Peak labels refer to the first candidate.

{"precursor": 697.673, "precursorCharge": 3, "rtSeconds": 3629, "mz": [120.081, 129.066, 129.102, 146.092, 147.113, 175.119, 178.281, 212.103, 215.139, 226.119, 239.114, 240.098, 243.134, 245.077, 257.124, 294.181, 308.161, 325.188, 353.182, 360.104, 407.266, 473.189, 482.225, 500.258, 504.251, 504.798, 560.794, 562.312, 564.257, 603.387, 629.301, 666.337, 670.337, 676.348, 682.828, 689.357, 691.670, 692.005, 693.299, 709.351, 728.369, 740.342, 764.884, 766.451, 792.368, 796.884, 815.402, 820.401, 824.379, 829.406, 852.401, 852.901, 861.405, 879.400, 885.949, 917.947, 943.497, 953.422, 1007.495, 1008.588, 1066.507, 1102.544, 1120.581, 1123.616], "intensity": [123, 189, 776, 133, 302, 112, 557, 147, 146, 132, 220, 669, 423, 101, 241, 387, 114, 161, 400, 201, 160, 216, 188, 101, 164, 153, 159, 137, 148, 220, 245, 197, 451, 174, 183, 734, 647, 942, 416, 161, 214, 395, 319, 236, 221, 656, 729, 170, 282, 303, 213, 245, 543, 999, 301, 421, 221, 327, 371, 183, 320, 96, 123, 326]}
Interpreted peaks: y1 +R 175.12 | y4 +NQM(ox) 564.26 | y5 +E 693.30 | y6 +V 792.37 | y7 +S 879.40 | y8 +K 1007.50 | y8^2 504.25 | y9 +L 1120.58 | y9^2 560.79 | y11^2 +DE 682.83 | y12^2 +D 740.34 | y13^2 +L 796.88 | y14^2 +E 861.41 | y15^2 +L 917.95 | b2 +QQ 257.12 | y4-64 500.26 | y5-64 629.30 | y6-64 728.37 | y7-64 815.40 | y8-64 943.50 | y13-64^2 764.88 | y14-64^2 829.41 | y14-18^2 852.40 | y15-64^2 885.95 | b2-18 239.11 | b2-17 240.10 | b3-17 353.18 | b4-17 482.23 | b6-18 709.35 | b7-18 824.38 | b8-18 953.42 | b9-18 1066.51 | prec-18^3 691.67 | prec-17^3 692.01 | int LE-28 215.14 | int LE 243.13 | int DE 245.08 | int DDE 360.10 | int ELDD 473.19 | y14-18^2 isotope 852.90
Candidates:
#1 QQLELDDELKSVENQM(ox)R, 99%
Molecular formula: C85H143N25O34S
Monoisotopic mass: 2089.9950 Da
Share of listed intensity explained: 68%
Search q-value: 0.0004
Species: Homo sapiens
Residues whose order the peaks leave open: D7-E8, N14-M16

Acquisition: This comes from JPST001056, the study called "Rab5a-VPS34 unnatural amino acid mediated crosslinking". Sample source (organism): Homo sapiens. Experimental condition: material: SDS-PAGE gel band of crosslinked product (~126 kDa); treatment: crosslinking with Rab5a(Q79L)-GTP carrying BrCO6K at position 84; crosslinking partner: VPS34 complex II. Proteolysis: trypsin. Acquired on Orbitrap Fusion Lumos.